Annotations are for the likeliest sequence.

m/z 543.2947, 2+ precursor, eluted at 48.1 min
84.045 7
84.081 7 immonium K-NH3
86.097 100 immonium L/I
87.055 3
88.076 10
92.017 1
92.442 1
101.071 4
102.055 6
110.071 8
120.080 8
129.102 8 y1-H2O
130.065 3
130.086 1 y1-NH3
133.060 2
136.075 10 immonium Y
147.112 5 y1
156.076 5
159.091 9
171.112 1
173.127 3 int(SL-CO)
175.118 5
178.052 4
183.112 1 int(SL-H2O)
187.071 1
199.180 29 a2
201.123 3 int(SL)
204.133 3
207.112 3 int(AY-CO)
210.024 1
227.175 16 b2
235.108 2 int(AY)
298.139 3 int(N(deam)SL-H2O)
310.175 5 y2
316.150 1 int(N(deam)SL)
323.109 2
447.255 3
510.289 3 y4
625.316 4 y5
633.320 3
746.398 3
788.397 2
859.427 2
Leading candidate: LLAYN(deam)SLYK
ID confidence: 0.85
PTMs: deamidation on N5 | Chemical formula: C52H80N10O15 | Calculated mass: 1084.5805 Da | Error: -5.2 ppm | Intensity explained: 68% | Backbone bonds with an ion: 5 of 8 | Protein: Putative helicase MOV-10 (Mov10, P23249) | Neutral mass: 1084.575 Da

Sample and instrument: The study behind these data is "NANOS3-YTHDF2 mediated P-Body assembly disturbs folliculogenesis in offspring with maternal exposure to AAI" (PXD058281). Taxonomy: Mus musculus. The study asks how maternal exposure to aristolochic acid I disturbs P-body assembly and RNA metabolism in neonatal mouse oocytes during primordial follicle formation. DDX6 immunoprecipitation followed by mass spectrometry was used to identify RNA-processing proteins associated with this P-body core component. The sample: extract: DDX6 immunoprecipitation. The enzyme used for digestion was trypsin. The mass spectrometer used was Q Exactive HF, with HCD as the fragmentation method.